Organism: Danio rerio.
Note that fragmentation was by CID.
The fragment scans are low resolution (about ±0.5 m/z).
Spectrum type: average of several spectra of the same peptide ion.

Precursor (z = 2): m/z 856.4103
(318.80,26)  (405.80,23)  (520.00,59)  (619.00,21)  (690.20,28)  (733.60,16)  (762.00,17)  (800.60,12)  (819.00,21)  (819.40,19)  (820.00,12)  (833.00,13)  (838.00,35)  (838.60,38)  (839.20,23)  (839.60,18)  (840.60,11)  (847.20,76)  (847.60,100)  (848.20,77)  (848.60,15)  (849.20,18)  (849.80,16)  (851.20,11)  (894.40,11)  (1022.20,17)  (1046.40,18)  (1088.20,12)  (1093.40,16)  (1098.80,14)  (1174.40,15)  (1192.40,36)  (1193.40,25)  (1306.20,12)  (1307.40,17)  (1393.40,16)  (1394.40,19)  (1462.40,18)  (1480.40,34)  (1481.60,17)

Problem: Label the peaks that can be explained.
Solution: 318.80 is y3 +SGR, 405.80 is y4 +S, 520.00 is y5 +N, 619.00 is y6 +V, 690.20 is y7 +A, 819.00 is y8 +E, 1022.20 is b9, 1093.40 is b10 +A, 1192.40 is b11 +V, 1306.20 is b12 +N, 1393.40 is b13 +S, 1480.40 is b14 +S, 762.00 is b7-H2O, 1174.40 is b11-H2O, 1462.40 is b14-H2O, 847.60 is precursor-H2O^2, 848.20 is precursor-NH3^2, 1193.40 is b11 isotope

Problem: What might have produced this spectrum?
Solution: DDTATYIIEAVNSSGR
Confidence: 0.99
Other contenders: none close

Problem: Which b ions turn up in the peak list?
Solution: b9, b10, b11, b12, b13 and b14.